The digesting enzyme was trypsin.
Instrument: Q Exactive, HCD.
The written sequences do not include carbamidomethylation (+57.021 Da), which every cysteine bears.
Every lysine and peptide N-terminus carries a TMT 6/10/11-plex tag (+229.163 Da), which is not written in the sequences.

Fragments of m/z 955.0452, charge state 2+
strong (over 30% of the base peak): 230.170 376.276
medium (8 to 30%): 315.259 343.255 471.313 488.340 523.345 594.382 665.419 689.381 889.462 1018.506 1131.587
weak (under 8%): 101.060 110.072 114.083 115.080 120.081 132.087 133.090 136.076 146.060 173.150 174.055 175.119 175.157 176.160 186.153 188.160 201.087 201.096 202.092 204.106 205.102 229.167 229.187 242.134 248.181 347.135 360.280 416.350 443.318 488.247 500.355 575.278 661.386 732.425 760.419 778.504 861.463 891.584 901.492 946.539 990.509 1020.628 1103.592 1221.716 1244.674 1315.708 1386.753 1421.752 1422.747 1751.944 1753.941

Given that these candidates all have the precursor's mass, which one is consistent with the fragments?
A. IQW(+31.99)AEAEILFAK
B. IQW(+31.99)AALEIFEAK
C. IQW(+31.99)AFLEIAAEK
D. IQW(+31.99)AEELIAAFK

IQW(+31.99)AEELIAAFK, labeled D. Match counts for b and y ions: 9 for A, 5 for B, 5 for C and 17 for D.

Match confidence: 90%
Matched peaks:
m/z 376.276: y1+ +K
m/z 523.345: y2+ +F
m/z 594.382: y3+ +A
m/z 665.419: y4+ +A
m/z 778.504: y5+ +I
m/z 891.584: y6+ +L
m/z 1020.628: y7+ +E
m/z 343.255: b1+ +I
m/z 471.313: b2+ +Q
m/z 689.381: b3+ +W(+31.99)
m/z 760.419: b4+ +A
m/z 889.462: b5+ +E
m/z 1018.506: b6+ +E
m/z 1131.587: b7+ +L
m/z 1244.674: b8+ +I
m/z 1315.708: b9+ +A
m/z 1386.753: b10+ +A
m/z 1421.752: y10-NH3+
m/z 315.259: a1+
m/z 443.318: a2+
m/z 661.386: a3+
m/z 732.425: a4+
m/z 861.463: a5+
m/z 990.509: a6+
m/z 1103.592: a7+
m/z 946.539: p-NH3++
m/z 201.087: internal AE
m/z 347.135: internal QW(+31.99)
m/z 120.081: F immonium
m/z 230.170: cleaved tag
m/z 1422.747: y10-NH3+ isotope